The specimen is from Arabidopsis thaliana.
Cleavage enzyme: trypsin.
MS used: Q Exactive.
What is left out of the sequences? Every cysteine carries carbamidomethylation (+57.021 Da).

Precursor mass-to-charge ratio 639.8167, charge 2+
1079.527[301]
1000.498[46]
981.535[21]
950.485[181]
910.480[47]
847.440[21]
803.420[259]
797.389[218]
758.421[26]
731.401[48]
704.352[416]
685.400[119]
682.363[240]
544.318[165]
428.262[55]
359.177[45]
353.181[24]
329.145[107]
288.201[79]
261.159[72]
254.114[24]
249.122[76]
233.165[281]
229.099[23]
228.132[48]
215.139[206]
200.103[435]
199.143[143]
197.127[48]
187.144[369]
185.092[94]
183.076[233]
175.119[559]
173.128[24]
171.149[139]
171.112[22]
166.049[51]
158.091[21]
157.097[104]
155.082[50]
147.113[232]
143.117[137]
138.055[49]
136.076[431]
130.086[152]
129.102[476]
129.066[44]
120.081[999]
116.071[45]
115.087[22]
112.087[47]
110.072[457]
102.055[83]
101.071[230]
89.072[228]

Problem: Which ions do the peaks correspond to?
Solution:
ion	m/z
y1+ +R	175.12
y5+	544.32
y6+ +C	704.35
y7+ +V	803.42
y8+ +F	950.49
y9+ +E	1079.53
b2+ +AQ	200.10
b3+ +E	329.15
y1-NH3+	158.09
b2-NH3+	183.08
int GL-CO	143.12
int GL	171.11
immonium Q	101.07
immonium E	102.06
immonium R-NH3	112.09
immonium F	120.08

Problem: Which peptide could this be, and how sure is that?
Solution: AQEFVCGLAQR (0.99)

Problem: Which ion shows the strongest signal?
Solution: Peak m/z 120.081 -> immonium F: the immonium ion of phenylalanine.

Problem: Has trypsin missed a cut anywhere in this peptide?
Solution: No missed cleavages.

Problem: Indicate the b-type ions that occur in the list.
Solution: b2 and b3.